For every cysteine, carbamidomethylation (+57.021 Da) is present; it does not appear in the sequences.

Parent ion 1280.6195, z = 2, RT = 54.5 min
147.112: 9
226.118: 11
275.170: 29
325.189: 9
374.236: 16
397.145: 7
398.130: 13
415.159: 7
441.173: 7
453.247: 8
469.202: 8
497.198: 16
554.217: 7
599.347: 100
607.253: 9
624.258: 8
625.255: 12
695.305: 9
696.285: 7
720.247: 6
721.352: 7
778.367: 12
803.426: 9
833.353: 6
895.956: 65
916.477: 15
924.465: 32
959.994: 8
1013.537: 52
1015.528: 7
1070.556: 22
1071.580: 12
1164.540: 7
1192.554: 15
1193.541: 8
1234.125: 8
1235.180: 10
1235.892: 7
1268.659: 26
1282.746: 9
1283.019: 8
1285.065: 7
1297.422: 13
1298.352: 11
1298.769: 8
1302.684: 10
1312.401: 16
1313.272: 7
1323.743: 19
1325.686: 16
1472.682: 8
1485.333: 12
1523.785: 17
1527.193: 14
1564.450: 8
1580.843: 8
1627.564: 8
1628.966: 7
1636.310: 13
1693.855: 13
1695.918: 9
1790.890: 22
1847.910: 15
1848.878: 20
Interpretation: GNDGAVGAAGPP(ox)GPTGPTGPP(ox)GFPGAVGAK [moderate, 70%]
What each peak is: 599.347 is y7, 895.956 is y20(2+), 1013.537 is y11, 924.465 is y21(2+), 275.170 is y3, 1268.659 is y14, 1790.890 is y20, 1070.556 is y12, 1523.785 is y17, 1325.686 is y15, 374.236 is y4, 497.198 is b6-NH3, 1847.910 is y21, 916.477 is y10, 398.130 is b5-NH3, 1693.855 is y19, 625.255 is b8-NH3, 226.118 is int. AGP, 325.189 is int. PGAV, 695.305 is b9-H2O, 147.112 is y1, 803.426 is y9, 959.994 is y22(2+), 1472.682 is b18-H2O, 453.247 is int. PGAVGA, 554.217 is b7-NH3, 397.145 is b5-H2O, 415.159 is b5, 696.285 is b9-NH3

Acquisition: Peptides were generated by digestion with trypsin. Mass spectrometer: LTQ Orbitrap Velos.